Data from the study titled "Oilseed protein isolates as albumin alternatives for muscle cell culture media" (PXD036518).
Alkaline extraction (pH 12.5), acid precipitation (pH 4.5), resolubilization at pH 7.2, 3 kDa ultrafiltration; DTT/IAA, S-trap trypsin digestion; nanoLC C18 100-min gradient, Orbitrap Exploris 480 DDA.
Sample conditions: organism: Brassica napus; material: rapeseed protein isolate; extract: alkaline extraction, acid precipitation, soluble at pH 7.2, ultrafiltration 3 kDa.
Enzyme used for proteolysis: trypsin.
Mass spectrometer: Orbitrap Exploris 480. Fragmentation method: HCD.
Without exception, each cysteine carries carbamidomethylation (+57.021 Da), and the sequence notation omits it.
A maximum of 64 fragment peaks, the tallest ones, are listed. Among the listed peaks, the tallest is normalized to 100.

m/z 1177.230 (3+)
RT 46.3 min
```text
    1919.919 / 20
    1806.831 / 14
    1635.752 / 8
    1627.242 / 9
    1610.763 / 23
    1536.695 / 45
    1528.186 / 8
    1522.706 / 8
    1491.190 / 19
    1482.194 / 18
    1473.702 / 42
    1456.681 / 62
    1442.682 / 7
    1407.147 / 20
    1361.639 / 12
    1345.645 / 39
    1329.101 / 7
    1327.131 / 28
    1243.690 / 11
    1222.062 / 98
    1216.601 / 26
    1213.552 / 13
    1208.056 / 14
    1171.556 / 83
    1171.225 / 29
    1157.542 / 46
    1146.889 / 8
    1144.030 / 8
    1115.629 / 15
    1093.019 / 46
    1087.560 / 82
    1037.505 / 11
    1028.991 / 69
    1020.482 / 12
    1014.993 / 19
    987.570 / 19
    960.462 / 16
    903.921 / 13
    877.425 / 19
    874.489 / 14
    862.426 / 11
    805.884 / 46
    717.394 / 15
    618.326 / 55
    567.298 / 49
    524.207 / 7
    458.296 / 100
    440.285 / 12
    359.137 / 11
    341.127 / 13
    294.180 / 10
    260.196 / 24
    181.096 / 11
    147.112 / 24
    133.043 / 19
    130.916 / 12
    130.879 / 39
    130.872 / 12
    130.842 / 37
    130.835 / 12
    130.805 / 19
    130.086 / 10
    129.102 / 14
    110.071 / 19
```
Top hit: GPQQRPPLLQQCCNELHQEEPLCVCPTLK (near certain, 99%)
Calculated monoisotopic mass: 3528.6734 Da; Bond coverage: 17 of 28; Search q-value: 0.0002; Termini: one end was not made by the enzyme
Assignments: imm H 110.071, y1-H2O 129.102, y1-NH3 130.086, imm C(cam) 133.043, y1 147.112, y2 260.196, internal-CPT-H2O 341.127, internal-CPT 359.137, y4-H2O 440.285, y4 458.296, internal-HQEE 524.207, b5 567.298, y5 618.326, y6 717.394, y13²⁺ 805.884, y14²⁺ 862.426, b8 874.489, y7 877.425, b15²⁺ 903.921, b16²⁺ 960.462, b9 987.570, b17-NH3²⁺ 1020.482, b17²⁺ 1028.991, y9 1087.560, b18²⁺ 1093.019, b10 1115.629, b19²⁺ 1157.542, precursor-H2O³⁺ 1171.225, precursor-NH3³⁺ 1171.556, b20-NH3²⁺ 1213.552, y10 1216.601, b20²⁺ 1222.062, b11 1243.690, b22²⁺ 1327.131, y11 1345.645, b23²⁺ 1407.147, b24²⁺ 1456.681, y12 1473.702, y24²⁺ 1482.194, b25-NH3²⁺ 1528.186, b25²⁺ 1536.695, y13 1610.763, b27-NH3²⁺ 1627.242, b27²⁺ 1635.752, b15 1806.831, b16 1919.919